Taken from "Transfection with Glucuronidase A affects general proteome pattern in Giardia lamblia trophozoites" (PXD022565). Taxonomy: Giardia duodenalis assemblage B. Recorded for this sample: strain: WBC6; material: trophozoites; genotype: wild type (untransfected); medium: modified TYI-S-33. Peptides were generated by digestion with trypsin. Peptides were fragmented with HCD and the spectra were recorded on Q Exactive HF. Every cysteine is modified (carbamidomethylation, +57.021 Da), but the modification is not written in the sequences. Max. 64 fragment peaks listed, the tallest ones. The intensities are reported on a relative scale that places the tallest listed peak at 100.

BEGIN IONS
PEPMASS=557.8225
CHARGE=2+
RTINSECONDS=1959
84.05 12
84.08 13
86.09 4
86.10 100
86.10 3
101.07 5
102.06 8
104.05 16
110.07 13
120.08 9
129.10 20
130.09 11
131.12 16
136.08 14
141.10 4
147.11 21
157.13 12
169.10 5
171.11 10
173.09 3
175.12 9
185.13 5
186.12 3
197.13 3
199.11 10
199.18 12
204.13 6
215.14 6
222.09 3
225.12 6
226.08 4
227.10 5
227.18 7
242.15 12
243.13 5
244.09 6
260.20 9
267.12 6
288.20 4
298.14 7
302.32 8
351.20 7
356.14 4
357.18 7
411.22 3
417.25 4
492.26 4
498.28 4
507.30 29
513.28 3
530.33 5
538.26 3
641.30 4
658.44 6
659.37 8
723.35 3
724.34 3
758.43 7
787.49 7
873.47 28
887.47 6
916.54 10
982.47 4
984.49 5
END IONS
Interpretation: TPEETALILK
Conf.: 99%
Formula: C50H87N11O17
Measured neutral mass: 1113.630 Da
Explained peaks:
mz,ion
84.05,imm E-H2O
84.08,imm K-NH3
86.10,imm L/I
102.06,imm E
129.10,y1-H2O
130.09,y1-NH3
147.11,y1
171.11,a2
199.11,b2
260.20,y2
356.14,int(PEE)
507.30,y9++
658.44,y6
724.34,b7-H2O
787.49,y7
916.54,y8
Further peaks fit a co-eluting peptide: LQDVEILER, 2+, precursor 557.81. Ions: y1 175.12, b2 242.15, b3 357.18, y3 417.25, y4 530.33, y7 873.47